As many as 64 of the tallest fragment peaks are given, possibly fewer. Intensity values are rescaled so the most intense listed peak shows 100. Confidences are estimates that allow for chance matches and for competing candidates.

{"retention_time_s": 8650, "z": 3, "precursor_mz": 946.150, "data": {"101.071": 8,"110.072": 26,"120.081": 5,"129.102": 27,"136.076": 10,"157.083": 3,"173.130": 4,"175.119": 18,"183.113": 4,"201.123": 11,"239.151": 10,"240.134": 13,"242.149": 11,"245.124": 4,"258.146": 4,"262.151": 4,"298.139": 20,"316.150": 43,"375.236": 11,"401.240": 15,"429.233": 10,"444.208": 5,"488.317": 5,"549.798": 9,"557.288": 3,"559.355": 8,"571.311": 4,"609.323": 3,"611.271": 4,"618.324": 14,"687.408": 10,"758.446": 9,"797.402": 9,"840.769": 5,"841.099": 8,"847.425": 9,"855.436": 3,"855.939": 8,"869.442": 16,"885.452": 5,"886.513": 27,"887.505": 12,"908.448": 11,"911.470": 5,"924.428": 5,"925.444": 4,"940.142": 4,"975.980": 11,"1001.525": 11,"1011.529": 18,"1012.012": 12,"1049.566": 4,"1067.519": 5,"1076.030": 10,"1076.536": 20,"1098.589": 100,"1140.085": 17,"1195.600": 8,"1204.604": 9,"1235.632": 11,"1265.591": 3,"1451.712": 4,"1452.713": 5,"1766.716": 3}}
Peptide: LSDLQKEAEKLESEHPDQAQAILSR via the M+1 peak [moderate]; or LSDLQ(deam)KEAEKLESEHPDQAQAILSR [very low]
A deamidated peptide is hard to tell from a heavier isotope of the unmodified one.
Protein match: Spectrin beta chain, non-erythrocytic 1 (SPTBN1, Q01082); Observed mass: 2835.428 Da (M+1 peak)
Identified fragments (best match): 101.071 is immonium Q, 110.072 is immonium H, 173.130 is a2, 175.119 is y1, 183.113 is b2-18, 201.123 is b2, 240.134 is internal KE-18, 242.149 is internal LQ, 245.124 is y2-17, 258.146 is internal KE, 262.151 is y2, 298.139 is b3-18, 316.150 is b3, 375.236 is y3, 401.240 is a4, 429.233 is b4, 444.208 is internal SDLQ, 488.317 is y4, 549.798 is y10^2+, 557.288 is b5, 559.355 is y5, 609.323 is y11-18^2+, 611.271 is internal PDQAQA, 618.324 is y11^2+, 687.408 is y6, 758.446 is y7, 797.402 is b7-17, 840.769 is y22^3+, 841.099 is y22^3+ 13C, 847.425 is y15^2+, 869.442 is b15^2+, 885.452 is b8, 886.513 is y8, 911.470 is y16^2+, 940.142 is precursor-17^3+, 975.980 is y17^2+, 1001.525 is y9, 1011.529 is y18^2+, 1067.519 is y19-17^2+, 1076.030 is y19^2+, 1076.536 is y19^2+ 13C, 1098.589 is y10, 1140.085 is y20^2+, 1195.600 is y21-17^2+, 1235.632 is y11, 1451.712 is y13, 1452.713 is y13 13C

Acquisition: The biological material was derived from Homo sapiens. Sample conditions: material: peripheral blood mononuclear cells; treatment: untreated control; extract: nuclear proteins; method: Q Exactive LC-MS/MS. Peptides were generated by digestion with trypsin. The spectra were recorded with HCD fragmentation.